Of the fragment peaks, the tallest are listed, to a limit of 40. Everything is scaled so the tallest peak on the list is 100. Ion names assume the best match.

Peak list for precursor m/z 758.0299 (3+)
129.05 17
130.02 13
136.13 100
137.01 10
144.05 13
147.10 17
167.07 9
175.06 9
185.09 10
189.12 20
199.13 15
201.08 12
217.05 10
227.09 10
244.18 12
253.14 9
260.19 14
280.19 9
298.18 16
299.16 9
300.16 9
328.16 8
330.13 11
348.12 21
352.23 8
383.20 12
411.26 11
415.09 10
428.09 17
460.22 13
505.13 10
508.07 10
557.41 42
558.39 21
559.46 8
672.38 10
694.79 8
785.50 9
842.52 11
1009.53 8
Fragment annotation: no assignments
Top hit: no confident match
Measured neutral mass: 2271.068 Da

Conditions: Material from Mus musculus was analysed. Spectrometer: Orbitrap Fusion Lumos. Fragment masses are of low resolution, good to about 0.5 m/z.